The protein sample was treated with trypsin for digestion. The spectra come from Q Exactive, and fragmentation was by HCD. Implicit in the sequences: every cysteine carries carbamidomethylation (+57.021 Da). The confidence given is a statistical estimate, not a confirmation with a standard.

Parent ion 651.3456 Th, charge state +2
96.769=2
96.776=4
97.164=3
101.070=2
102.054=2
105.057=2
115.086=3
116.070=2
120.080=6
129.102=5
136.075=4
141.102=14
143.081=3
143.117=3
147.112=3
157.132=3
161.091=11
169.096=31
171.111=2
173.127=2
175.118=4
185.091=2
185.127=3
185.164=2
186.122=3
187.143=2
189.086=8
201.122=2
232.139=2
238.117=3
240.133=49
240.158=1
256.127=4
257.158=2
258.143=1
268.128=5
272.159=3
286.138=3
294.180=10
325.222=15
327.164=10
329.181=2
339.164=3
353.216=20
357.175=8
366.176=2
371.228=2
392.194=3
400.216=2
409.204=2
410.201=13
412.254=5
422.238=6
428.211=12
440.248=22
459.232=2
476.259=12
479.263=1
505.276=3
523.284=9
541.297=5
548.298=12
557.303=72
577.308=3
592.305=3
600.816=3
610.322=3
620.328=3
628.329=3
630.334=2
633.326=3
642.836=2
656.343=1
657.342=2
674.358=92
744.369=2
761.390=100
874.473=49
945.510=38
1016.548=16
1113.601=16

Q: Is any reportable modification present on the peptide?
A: No modifications to list.

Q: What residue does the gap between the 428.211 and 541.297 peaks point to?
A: A residue mass of 113.084, that of leucine or isoleucine (L/I), matches the observed gap of 113.086.

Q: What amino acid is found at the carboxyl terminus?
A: R, that is, arginine.

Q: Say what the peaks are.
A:
mz,ion
175.118,y(1)
232.139,y(2)
476.259,y(4)
577.308,y(5)
674.358,y(6)
761.390,y(7)
874.473,y(8)
945.510,y(9)
1016.548,y(10)
1113.601,y(11)
557.303,y(11)++
600.816,y(12)++
189.086,b(2)
286.138,b(3)
357.175,b(4)
428.211,b(5)
541.297,b(6)
628.329,b(7)
459.232,y(4)-NH3
656.343,y(6)-H2O
744.369,y(7)-NH3
548.298,y(11)-H2O++
592.305,y(12)-NH3++
268.128,b(3)-H2O
339.164,b(4)-H2O
410.201,b(5)-H2O
523.284,b(6)-H2O
610.322,b(7)-H2O
161.091,a(2)
258.143,a(3)
329.181,a(4)
400.216,a(5)
115.086,internal-AA-CO
141.102,internal-PA-CO
143.081,internal-AA
157.132,internal-AL-CO
169.096,internal-PA
173.127,internal-LS-CO
185.091,internal-SP
185.127,internal-AL
201.122,internal-LS
238.117,internal-SPA-H2O
240.133,internal-PAA
256.127,internal-SPA
272.159,internal-ALS
327.164,internal-SPAA
353.216,internal-PAAL
440.248,internal-PAALS
120.080,immonium F

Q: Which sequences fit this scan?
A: TSPAALSPTPFGR (99%)

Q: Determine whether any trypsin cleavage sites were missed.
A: Zero missed sites.

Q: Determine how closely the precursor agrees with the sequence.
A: That is an error of -0.7 ppm, since the calculated m/z is 651.3461.

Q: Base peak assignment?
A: The peak at m/z 761.390 is assigned to y(7), which represents the last 7 residues (SPTPFGR), charge 1+.